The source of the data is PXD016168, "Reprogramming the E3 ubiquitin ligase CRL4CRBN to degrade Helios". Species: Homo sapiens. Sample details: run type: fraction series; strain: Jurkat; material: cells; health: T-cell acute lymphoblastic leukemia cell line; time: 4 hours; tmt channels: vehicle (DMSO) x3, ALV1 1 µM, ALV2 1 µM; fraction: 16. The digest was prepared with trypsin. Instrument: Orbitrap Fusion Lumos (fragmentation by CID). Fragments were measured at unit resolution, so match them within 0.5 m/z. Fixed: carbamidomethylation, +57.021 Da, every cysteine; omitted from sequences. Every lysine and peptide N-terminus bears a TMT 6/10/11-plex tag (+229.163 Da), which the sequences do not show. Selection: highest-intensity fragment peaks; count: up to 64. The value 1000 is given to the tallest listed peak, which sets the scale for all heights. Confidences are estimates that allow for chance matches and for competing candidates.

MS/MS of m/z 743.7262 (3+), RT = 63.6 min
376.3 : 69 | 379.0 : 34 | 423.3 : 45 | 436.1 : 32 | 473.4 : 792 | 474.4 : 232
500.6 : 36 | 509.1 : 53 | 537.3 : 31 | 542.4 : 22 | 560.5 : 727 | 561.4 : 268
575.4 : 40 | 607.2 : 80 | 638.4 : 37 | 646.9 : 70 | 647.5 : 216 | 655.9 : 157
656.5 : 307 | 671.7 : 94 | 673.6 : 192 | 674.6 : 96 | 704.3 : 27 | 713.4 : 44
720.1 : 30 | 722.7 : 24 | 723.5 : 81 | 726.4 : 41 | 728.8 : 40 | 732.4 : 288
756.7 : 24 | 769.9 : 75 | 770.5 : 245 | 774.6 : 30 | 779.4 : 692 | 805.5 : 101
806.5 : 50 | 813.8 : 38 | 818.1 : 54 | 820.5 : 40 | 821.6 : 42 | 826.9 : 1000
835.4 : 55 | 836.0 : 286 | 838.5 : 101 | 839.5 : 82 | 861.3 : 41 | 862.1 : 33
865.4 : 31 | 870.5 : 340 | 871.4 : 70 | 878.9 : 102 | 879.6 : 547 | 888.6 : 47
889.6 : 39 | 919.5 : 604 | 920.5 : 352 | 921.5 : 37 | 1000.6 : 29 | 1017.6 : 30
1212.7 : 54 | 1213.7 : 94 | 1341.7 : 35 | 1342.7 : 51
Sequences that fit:
  DTETENPPVENTLSPK - almost certain, 99%
Molecular formula: C90[13C]8H159N21[15N]2O35 | Calculated monoisotopic mass: 2228.1578 Da | Error: -0.5 ppm | Intensity explained: 51% | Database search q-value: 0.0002 | Source protein: Trimethylguanosine synthase (TGS1, Q96RS0) | Protein positions: 176-191 | Taxon: Homo sapiens | Observed mass: 2228.157 Da
Ions assigned:
376.3	y1
473.4	y2
560.5	y3
673.6	y4
774.6	y5
888.6	y6
1017.6	y7
1213.7	y9
655.9	y10++
575.4	b3
805.5	b5
919.5	b6
1212.7	b9
1341.7	b10
671.7	b10++
779.4	b12++
878.9	b14++
542.4	y3-H2O
756.7	y5-H2O
1000.6	y7-NH3
474.4	y2 isotope
561.4	y3 isotope
674.6	y4 isotope
806.5	b5 isotope
920.5	b6 isotope